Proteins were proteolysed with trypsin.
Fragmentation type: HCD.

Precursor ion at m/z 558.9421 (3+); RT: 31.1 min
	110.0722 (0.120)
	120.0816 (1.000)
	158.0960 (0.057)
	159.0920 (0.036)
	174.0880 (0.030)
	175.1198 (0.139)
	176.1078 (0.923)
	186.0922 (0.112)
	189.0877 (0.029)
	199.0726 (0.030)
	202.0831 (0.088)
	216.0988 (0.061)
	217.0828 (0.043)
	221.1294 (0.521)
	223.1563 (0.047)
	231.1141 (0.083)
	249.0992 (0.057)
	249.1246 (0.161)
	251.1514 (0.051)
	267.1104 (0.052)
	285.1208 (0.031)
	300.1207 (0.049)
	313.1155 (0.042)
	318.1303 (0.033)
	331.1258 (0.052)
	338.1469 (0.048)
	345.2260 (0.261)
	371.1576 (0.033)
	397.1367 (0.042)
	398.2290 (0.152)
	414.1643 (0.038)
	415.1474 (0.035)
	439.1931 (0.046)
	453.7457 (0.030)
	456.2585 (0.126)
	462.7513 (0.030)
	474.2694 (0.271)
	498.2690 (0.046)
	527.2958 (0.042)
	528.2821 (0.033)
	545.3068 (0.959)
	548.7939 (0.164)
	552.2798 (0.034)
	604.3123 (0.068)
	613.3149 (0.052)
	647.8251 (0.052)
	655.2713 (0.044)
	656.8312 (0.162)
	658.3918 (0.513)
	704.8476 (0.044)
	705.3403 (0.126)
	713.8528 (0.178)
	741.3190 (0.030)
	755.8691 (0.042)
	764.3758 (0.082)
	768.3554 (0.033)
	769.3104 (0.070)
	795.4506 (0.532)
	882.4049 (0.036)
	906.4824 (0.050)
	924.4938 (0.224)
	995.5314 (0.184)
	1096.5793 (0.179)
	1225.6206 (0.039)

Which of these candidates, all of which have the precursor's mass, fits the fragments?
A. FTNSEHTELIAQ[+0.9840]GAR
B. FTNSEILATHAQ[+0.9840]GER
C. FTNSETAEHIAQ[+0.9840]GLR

C = FTNSETAEHIAQ[+0.9840]GLR. Matched b and y ions by option: 9 for A, 9 for B and 19 for C.

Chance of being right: 99%
Annotation:
ion	m/z
F immonium	120.08
y5	545.31
y7	795.45
a2	221.13
y6	658.39
y4	474.27
y3	345.23
y8	924.49
y9	995.53
y10	1096.58
y13++	713.85
y10++	548.79
y12++	656.83
b2	249.12
y7++	398.23
y1	175.12
y13-NH3++	705.34
y4-H2O	456.26
H immonium	110.07
int. NS	202.08
b2-H2O	231.11
y14++	764.38
y11-H2O++	604.31
int. TN	216.10
int. EH-H2O	249.10
y11++	613.31
y12-H2O++	647.83
int. EH	267.11
int. NSE	331.13
int. HI	251.15
y8-H2O	906.48
int. SET-H2O	300.12
int. AEH	338.15
int. HI-CO	223.16
int. TAEH	439.19
y9++	498.27
y13-H2O++	704.85
int. SE	217.08
y14-NH3++	755.87
int. NSE-H2O	313.12
y11	1225.62
y5-NH3	528.28
int. SET	318.13
y8++	462.75
y8-H2O++	453.75
int. SE-H2O	199.07
int. NS-CO	174.09
int. SE-CO	189.09